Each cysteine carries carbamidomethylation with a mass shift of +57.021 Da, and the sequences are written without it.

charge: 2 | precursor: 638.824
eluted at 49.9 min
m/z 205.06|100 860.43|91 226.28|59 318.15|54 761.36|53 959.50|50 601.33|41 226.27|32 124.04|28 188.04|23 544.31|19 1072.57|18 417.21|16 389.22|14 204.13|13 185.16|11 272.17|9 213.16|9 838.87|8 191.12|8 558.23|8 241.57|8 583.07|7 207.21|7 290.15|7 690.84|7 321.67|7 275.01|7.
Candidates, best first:
* GM[+15.9949]LVVCGPSGVGK: 0.99
Mods: oxidation on M2 | Molecular formula: C53H93N15O17S2 | Monoisotopic mass: 1275.6315 Da | Intensity explained: 69% | Cleavages seen: 7 of 12 | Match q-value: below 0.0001 | Source protein: Guanylate kinase 1 (CHLRE_08g377350v5, A0A2K3DHS7) | Residues: 759-771 | Taxon: Chlamydomonas reinhardtii | Observed mass: 1275.633 Da
Peaks accounted for:
| m/z | ion |
|---|---|
| 205.06 | b(2)+ |
| 860.43 | y(9)+ |
| 318.15 | b(3)+ |
| 761.36 | y(8)+ |
| 959.50 | y(10)+ |
| 601.33 | y(7)+ |
| 544.31 | y(6)+ |
| 1072.57 | y(11)+ |
| 417.21 | b(4)+ |
| 389.22 | a(4)+ |
| 204.13 | y(2)+ |
| 185.16 | internal-LV-CO |
| 213.16 | internal-LV |
| 290.15 | a(3)+ |

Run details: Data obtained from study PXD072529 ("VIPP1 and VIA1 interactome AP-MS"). The study covers Synechocystis sp. PCC 6803 and Chlamydomonas reinhardtii. Sample conditions: extract: co-immunoprecipitation eluate, in-gel trypsin digest. The enzyme used for digestion was trypsin. Note that fragmentation was by HCD.